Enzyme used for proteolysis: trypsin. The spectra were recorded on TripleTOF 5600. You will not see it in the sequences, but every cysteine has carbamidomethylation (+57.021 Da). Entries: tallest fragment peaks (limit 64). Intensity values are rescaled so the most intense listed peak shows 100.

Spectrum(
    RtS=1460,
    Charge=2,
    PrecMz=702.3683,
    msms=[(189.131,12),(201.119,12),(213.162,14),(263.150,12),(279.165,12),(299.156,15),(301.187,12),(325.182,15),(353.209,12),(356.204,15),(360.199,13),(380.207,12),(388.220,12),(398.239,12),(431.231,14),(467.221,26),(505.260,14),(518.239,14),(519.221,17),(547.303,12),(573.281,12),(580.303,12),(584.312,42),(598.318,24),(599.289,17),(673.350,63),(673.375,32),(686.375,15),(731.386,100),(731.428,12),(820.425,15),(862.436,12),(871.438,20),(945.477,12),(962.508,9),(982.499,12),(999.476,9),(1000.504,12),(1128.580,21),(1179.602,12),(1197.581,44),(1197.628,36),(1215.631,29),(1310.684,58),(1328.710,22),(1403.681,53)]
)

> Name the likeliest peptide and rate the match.
IVGQWFPATGASIG (prob. 0.99)

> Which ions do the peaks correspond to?
mz,ion
505.260,y(6)+
673.350,y(8)+ +PA
820.425,y(9)+ +F
213.162,b(2)+ +IV
398.239,b(4)+ +GQ
584.312,b(5)+ +W
731.386,b(6)+ +F
1000.504,b(9)+ +PAT
1128.580,b(11)+ +GA
1215.631,b(12)+ +S
1328.710,b(13)+ +I
982.499,b(9)-H2O+
1197.628,b(12)-H2O+
1310.684,b(13)-H2O+
201.119,int. SI

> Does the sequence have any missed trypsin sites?
It has none.